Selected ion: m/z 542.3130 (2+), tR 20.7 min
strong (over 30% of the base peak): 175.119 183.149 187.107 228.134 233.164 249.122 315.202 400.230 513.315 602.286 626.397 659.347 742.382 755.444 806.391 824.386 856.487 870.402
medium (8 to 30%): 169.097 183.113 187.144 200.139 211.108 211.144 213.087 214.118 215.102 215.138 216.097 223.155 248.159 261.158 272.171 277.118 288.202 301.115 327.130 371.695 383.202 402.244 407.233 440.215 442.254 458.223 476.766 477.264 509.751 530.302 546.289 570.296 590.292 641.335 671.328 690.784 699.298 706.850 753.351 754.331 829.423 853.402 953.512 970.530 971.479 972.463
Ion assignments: 175.119 = y1 +R | 400.230 = y3 +PQ | 513.315 = y4 +I | 626.397 = y5 +L | 755.444 = y6 +E | 856.487 = y7 +T | 970.530 = y8 +N | 228.134 = b2 +IN | 458.223 = b4 +TE | 383.202 = y3-NH3 | 953.512 = y8-NH3 | 476.766 = y8-H2O 2+ | 211.108 = b2-NH3 | 440.215 = b4-H2O | 200.139 = a2 | 477.264 = y8-H2O 2+ iso1
Top hit: INTELIPQR
Match probability: 50%
Not ruled out: INTEIIPQR (50%)
Leucine and isoleucine cannot be told apart here.
Observed mass: 1082.611 Da

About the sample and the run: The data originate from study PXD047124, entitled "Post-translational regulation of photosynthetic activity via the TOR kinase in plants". This sample is of Nicotiana benthamiana origin. Conditions of this sample: material: leaf. Proteins were proteolysed with trypsin. The spectra come from Q Exactive, and fragmentation was by HCD.